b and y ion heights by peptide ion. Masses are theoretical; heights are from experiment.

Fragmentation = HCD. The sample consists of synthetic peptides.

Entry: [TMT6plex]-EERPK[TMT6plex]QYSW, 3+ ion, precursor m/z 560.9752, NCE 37
(661.856 100) <y8^2>
(205.097 50) <y1>
(292.129 50) <y2>
(359.213 50) <b1>
(322.682 33) <b3^2>
(488.255 33) <b2>
(549.837 33) <b5^2>
(597.335 33) <y7^2>
(1037.562 33) <y6>
(741.409 17) <b4>

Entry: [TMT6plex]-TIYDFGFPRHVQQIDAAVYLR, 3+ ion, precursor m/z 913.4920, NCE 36
(1009.042 100) <y17^2>
(692.409 80) <y6>
(722.392 74) <b4>
(175.119 65) <y1>
(1024.034 42) <b15^2>
(331.218 31) <b1>
(1095.071 28) <b17^2>
(1073.551 23) <b7>
(1176.637 21) <y10>
(444.302 19) <b2>
(926.482 19) <b6>
(1282.679 18) <b20^2>
(1144.605 16) <b18^2>
(1204.629 16) <y20^2>
(833.463 14) <y14^2>
(935.508 14) <y16^2>
(1048.579 14) <y9>
(1059.552 14) <b16^2>
(1148.087 14) <y19^2>
(1412.765 14) <y12>
(1275.706 13) <y11>
(288.203 12) <y2>
(869.461 12) <b5>
(663.856 11) <b9^2>
(781.919 11) <b11^2>
(807.436 11) <y7>
(845.949 10) <b12^2>
(909.978 9) <b13^2>
(1066.555 9) <y18^2>
(1326.704 9) <b9>
(920.520 8) <y8>
(966.520 8) <b14^2>
(451.266 6) <y3>
(732.385 6) <b10^2>
(706.886 5) <y12^2>
(550.335 4) <y4>
(621.372 3) <y5>

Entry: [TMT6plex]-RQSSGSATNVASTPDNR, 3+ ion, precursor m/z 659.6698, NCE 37
(289.162 100) <y2>
(559.791 100) <b9^2>
(760.358 43) <y7>
(609.325 30) <b10^2>
(689.321 26) <y6>
(644.844 23) <b11^2>
(501.242 21) <y4>
(502.770 20) <b8^2>
(844.924 16) <b15^2>
(1118.575 16) <b9>
(452.246 11) <b7^2>
(175.119 10) <y1>
(688.360 10) <b12^2>
(859.427 9) <y8>
(416.727 8) <b6^2>
(973.470 8) <y9>
(404.189 7) <y3>
(602.289 6) <y5>
(903.485 6) <b7>
(1004.532 5) <b8>
(251.124 4) <y4^2>
(738.884 3) <b13^2>
(832.447 3) <b6>
(1074.517 3) <y10>
(1217.644 3) <b10>
(373.211 2) <b5^2>
(386.271 2) <b1>
(1289.608 2) <y13>

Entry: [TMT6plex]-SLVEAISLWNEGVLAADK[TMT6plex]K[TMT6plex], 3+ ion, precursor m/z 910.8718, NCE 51
(658.397 100) <b4>
(729.434 67) <b5>
(430.286 58) <b2>
(529.355 49) <b3>
(317.202 47) <b1>
(376.276 16) <y1>
(630.408 15) <y8^2>
(842.518 14) <b6>
(929.551 11) <b7>
(733.534 9) <y2>
(990.635 3) <y5>
(367.270 2) <y2^2>
(848.561 2) <y3>
(919.598 2) <y4>
(1103.719 1) <y6>

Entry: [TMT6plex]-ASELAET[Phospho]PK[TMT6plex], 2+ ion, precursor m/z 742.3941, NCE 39
(473.328 100) <y2>
(517.282 34) <b3>
(630.366 25) <b4>
(701.403 21) <b5>
(301.207 16) <b1>
(376.276 15) <y1>
(830.446 13) <b6>
(388.239 10) <b2>

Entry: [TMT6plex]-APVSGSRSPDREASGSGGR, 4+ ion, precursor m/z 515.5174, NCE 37
(438.718 100) <y9^2>
(301.207 79) <b1>
(592.317 72) <b10^2>
(586.954 65) <y18^3>
(588.274 51) <y12^2>
(520.247 46) <y6>
(628.984 40) <b18^3>
(497.328 36) <b3>
(544.758 36) <y11^2>
(433.215 32) <y5>
(591.284 31) <y7>
(447.247 23) <b11^3>
(720.327 23) <y8>
(442.761 21) <b7^2>
(609.976 20) <b17^3>
(175.119 17) <y1>
(376.194 12) <y4>
(490.262 10) <b12^3>
(584.361 10) <b4>
(289.162 8) <y3>
(641.382 8) <b5>
(398.260 7) <b2>
(486.277 7) <b8^2>
(496.231 7) <y10^2>
(590.969 7) <b16^3>
(492.570 5) <y15^3>
(728.414 4) <b6>
(363.508 3) <y11^3>
(521.580 3) <y16^3>
(542.951 3) <b14^3>
(561.959 3) <b15^3>
(260.627 2) <y6^2>
(392.518 2) <y12^3>
(513.941 2) <b13^3>
(188.601 1) <y4^2>
(554.603 1) <y17^3>

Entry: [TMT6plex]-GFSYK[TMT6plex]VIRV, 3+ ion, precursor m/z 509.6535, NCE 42
(521.310 100) <b5^2>
(570.845 38) <b6^2>
(627.387 17) <b7^2>
(434.260 10) <b2>
(287.192 9) <b1>
(387.271 7) <y3>
(684.355 7) <b4>
(274.187 5) <y2>
(486.340 4) <y4>
(547.350 3) <y7^2>
(620.884 3) <y8^2>
(503.834 2) <y6^2>
(1093.693 2) <y7>
(118.086 1) <y1>
(422.303 1) <y5^2>

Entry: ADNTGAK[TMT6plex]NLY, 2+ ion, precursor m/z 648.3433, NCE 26
(557.806 100) <b9^2>
(894.525 60) <y6>
(766.466 37) <y4>
(182.081 32) <y1>
(837.503 24) <y5>
(887.478 24) <b7>
(402.162 22) <b4>
(501.264 21) <b8^2>
(295.165 17) <y2>
(555.311 14) <y8^2>
(995.572 14) <y7>
(301.114 12) <b3>
(498.290 11) <y7^2>
(409.208 10) <y3>
(1001.521 9) <b8>
(187.071 7) <b2>
(444.243 6) <b7^2>
(530.221 6) <b6>
(459.183 5) <b5>
(1109.615 5) <y8>